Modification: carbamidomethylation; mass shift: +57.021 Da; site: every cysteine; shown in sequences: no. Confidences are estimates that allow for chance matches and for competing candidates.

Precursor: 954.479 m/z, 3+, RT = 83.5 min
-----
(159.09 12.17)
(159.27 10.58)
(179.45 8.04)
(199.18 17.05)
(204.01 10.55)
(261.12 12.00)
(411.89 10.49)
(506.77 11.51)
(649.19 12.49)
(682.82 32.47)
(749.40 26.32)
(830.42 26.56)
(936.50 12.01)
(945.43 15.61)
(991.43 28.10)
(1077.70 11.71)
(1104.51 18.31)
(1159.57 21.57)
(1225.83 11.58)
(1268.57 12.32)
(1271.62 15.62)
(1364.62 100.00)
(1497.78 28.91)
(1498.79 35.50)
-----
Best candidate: IIKDHLLEESTFAPYIDDLSEEQR
Estimated probability: 0.60
Precursor neutral mass: 2860.415 Da
Explained peaks:
| m/z | ion |
|---|---|
| 199.18 | a2 |
| 261.12 | int(PY) |
| 682.82 | y11++ |
| 749.40 | b13++ |
| 991.43 | y8 |
| 1104.51 | y9 |
| 1271.62 | b22-NH3++ |
| 1364.62 | y11 |
| 1497.78 | b13 |
| 1498.79 | b13 iso1 |

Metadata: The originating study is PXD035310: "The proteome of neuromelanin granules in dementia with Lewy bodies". In terms of species, the sample is from Homo sapiens. The peptides result from digestion with trypsin. Mass spectrometer Orbitrap Fusion Lumos, fragmentation HCD.